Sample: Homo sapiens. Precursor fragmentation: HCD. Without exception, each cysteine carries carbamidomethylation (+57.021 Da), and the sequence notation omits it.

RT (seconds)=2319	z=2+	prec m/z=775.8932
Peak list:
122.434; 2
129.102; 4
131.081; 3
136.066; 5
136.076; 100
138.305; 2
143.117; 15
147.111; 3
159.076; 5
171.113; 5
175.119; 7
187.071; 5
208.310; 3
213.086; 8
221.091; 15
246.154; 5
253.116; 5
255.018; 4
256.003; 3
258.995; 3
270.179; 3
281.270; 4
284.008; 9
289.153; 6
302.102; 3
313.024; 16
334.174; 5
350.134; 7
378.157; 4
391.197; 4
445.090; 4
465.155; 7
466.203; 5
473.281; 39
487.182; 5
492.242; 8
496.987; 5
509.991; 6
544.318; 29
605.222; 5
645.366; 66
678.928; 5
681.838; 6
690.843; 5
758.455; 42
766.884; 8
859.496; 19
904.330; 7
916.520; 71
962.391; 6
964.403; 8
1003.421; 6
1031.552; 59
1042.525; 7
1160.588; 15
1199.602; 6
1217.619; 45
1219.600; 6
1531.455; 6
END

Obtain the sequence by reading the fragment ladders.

A precursor at m/z 775.8932 with charge 2+ means a neutral mass of 1549.772 Da.

y series | from C-terminus | start H2O + H+ (19.018):
y1 175.119: +156.101 = R
y2 246.154: +71.035 = A
y? 473.281: +227.127 = maybe A + R, or L/I + N, or Q + V; order not shown
y? 544.318: +71.037 = A
y? 645.366: +101.048 = T
y? 758.455: +113.089 = L/I
y? 859.496: +101.041 = T
y? 916.520: +57.024 = G
y? 1031.552: +115.032 = possibly D
y? 1160.588: +129.036 = E
y? 1217.619: +57.031 = G
Remainder from the last y ion to MH+: 333.16 = maybe F + W; order not shown

b ladder from the N-terminus, baseline proton = 1.007:
b2 171.113: +170.106 = maybe A + V, or G + L/I; order not shown
b3 334.174: +163.061 = Y
b4 391.197: +57.023 = G

These steps get as far as {170.106}YGE{115.032}GTLTA{227.127}AR, leaving the gaps open. L is written for L/I.

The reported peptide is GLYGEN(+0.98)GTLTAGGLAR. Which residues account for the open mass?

Gap 170.106 -> GL (170.106)
Gap 115.032 -> N(+0.98) (115.027)
Gap 227.127 -> GGL (227.127)
Its calculated mass is 1549.774 Da, and the precursor gives 1549.772.

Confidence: secure, 99%
Peak annotations: 175.12 y(1) | 246.15 y(2) | 473.28 y(5) | 544.32 y(6) | 645.37 y(7) | 758.46 y(8) | 859.50 y(9) | 916.52 y(10) | 1031.55 y(11) | 1160.59 y(12) | 1217.62 y(13) | 690.84 y(14)(2+) | 171.11 b(2) | 334.17 b(3) | 391.20 b(4) | 1199.60 y(13)-18 | 681.84 y(14)-18(2+) | 143.12 a(2) | 766.88 parent-18(2+) | 131.08 internal GT-28 | 159.08 internal GT | 187.07 internal GE | 221.09 internal YG | 350.13 internal YGE | 136.08 imm Y